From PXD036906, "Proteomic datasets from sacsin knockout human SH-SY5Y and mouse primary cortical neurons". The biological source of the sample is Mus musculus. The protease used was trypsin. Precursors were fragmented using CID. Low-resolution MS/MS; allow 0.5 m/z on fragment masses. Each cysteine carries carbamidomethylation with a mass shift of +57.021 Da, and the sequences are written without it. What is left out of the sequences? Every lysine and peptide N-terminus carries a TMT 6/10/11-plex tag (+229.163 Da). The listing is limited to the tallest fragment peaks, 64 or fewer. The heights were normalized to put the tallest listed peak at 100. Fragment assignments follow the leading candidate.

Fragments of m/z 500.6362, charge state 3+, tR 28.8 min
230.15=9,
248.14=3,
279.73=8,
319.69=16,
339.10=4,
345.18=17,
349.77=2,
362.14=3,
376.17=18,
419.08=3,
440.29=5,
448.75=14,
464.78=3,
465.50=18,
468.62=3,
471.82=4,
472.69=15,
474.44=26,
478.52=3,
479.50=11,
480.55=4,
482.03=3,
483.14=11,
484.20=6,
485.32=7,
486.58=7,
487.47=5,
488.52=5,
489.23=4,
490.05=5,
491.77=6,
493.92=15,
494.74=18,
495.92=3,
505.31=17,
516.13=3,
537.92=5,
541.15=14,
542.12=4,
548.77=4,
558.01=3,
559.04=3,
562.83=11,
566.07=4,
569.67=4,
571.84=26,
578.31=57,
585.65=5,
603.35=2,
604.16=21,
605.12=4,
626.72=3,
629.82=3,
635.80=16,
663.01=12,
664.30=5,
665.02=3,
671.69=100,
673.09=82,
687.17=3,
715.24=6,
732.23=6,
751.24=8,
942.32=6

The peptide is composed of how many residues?
Its length is 9 residues.

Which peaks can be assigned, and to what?
b(1): 345.18
y(1): 376.17
b(6)²⁺: 448.75
y(6)²⁺: 471.82
p-H2O³⁺: 494.74
y(2): 505.31
b(8)²⁺: 562.83
y(8)²⁺: 578.31
y(3): 604.16
y(3) 13C: 605.12

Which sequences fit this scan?
DGRPLQVEK [near certain]

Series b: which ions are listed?
b1, b6 and b8.